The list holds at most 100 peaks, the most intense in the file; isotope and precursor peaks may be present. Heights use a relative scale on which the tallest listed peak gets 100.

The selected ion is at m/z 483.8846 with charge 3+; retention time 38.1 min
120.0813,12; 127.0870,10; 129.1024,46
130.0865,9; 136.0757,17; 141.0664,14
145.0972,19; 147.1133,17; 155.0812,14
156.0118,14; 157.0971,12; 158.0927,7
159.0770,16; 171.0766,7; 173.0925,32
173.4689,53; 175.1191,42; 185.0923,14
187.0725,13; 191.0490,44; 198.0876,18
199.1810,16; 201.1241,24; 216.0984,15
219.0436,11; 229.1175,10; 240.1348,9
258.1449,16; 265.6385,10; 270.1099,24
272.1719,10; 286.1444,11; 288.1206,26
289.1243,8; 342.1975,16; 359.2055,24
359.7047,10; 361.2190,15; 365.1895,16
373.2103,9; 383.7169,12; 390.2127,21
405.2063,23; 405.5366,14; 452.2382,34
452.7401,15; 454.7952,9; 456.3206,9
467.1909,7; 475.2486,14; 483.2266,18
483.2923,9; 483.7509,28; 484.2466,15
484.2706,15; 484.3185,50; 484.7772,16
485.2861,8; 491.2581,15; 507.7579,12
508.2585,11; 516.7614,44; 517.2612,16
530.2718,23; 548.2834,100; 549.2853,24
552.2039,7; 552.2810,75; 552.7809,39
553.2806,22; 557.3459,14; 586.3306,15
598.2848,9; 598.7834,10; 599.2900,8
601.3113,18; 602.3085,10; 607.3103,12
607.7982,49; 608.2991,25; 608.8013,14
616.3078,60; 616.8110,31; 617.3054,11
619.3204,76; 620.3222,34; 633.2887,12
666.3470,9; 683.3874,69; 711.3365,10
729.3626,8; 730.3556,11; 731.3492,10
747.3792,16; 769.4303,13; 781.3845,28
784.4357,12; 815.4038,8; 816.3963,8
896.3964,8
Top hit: GC[+58.0055]QAEADRAEVSR
Estimated confidence: very strong
Modified residues: carboxymethylation on C2
Elemental formula: C55H92N20O24S
Calculated monoisotopic mass: 1448.6314 Da
Matched intensity: 31%
Taxon: Homo sapiens
Order not fixed by the main ion series: G1-C2, A6-D7, R8-E10, V11-S12
Ions assigned:
  158.0927 y1-NH3
  175.1191 y1
  191.0490 a2
  219.0436 b2
  359.2055 y6(2+)
  359.7047 y6(2+) 13C
  361.2190 y3
  452.2382 y8(2+)
  452.7401 y8(2+) 13C
  507.7579 y9-H2O(2+)
  508.2585 y9-H2O(2+) 13C
  516.7614 y9(2+)
  517.2612 y9(2+) 13C
  552.2810 y10(2+)
  552.7809 y10(2+) 13C
  553.2806 y10(2+) 13C2
  607.3103 y11-H2O(2+)
  607.7982 y11-NH3(2+)
  608.2991 y11-NH3(2+) 13C
  608.8013 y11-NH3(2+) 13C2
  616.3078 y11(2+)
  616.8110 y11(2+) 13C
  815.4038 y7-NH3
Probable co-eluting peptide: ATDLGGTSQAGTSQR (3+), giving b2 173.0925, b3 288.1206, y3 390.2127, y4 491.2581, y5 548.2834, y6 619.3204, y7 747.3792

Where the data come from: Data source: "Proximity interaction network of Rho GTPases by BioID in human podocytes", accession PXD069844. This sample is of Homo sapiens origin. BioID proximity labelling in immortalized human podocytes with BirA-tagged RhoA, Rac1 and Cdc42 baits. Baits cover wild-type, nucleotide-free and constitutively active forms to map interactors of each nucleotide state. The sample: material: immortalized podocytes, streptavidin pulldown; treatment: BioID bait Cdc42; genotype: wild type. The proteins had been digested by trypsin. The experiment used Orbitrap Fusion as its mass spectrometer.